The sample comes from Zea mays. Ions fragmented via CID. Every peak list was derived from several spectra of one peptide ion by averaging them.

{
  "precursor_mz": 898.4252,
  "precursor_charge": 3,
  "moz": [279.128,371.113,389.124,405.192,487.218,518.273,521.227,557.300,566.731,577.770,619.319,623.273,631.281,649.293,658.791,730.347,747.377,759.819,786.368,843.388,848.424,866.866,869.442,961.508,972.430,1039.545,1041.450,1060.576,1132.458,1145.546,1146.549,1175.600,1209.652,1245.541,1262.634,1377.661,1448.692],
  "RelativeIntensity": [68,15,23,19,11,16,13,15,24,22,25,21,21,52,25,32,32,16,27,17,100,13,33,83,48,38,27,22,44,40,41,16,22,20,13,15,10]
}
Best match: VPVFNGGDGEC[Carbamidomethyl]IADSDVITQTIEEK, high
Modifications: carbamidomethylation on C11; Share of listed intensity explained: 53%; Backbone bonds with an ion: 16 of 24
Labelled peaks: 405.192 -> y3 | 518.273 -> y4 | 619.319 -> y5 | 747.377 -> y6 | 848.424 -> y7 | 961.508 -> y8 | 1060.576 -> y9 | 1175.600 -> y10 | 1262.634 -> y11 | 1377.661 -> y12 | 1448.692 -> y13 | 557.300 -> b5 | 786.368 -> b8 | 843.388 -> b9 | 972.430 -> b10 | 1132.458 -> b11 | 1245.541 -> b12 | 730.347 -> y6-NH3 | 389.124 -> int ADSD